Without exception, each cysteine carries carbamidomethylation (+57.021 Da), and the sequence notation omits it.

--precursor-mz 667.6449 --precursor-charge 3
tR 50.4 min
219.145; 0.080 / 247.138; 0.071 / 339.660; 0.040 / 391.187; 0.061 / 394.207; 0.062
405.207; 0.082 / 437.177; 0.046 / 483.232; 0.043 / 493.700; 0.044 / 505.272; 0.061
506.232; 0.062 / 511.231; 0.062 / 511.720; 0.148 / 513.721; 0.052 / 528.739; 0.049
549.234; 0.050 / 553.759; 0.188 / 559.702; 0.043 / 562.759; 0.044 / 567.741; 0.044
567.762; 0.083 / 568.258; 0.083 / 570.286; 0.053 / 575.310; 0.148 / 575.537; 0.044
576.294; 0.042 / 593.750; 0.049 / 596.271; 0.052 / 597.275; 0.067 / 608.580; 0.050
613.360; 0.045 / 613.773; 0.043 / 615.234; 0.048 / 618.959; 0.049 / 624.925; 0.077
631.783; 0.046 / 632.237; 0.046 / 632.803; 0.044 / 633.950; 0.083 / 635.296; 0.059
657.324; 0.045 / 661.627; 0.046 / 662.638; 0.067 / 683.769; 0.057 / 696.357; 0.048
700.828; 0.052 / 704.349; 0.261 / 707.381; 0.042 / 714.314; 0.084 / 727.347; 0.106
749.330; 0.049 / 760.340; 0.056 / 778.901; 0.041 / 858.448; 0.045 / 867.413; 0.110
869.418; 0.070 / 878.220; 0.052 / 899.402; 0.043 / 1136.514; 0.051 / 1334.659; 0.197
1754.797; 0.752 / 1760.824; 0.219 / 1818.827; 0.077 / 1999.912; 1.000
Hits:
1) FVGDDCKQALYEAIESR - strong, 90%
Formula: C86H133N23O30S
Matched intensity: 28%
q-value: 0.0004
Interpreted peaks: 219.145 a2, 247.138 b2, 391.187 y3, 567.762 b10++, 568.258 b10++ 13C, 575.310 y5, 704.349 y6, 749.330 b13++, 867.413 y7, 1754.797 y15

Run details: Proteolytic enzyme: trypsin.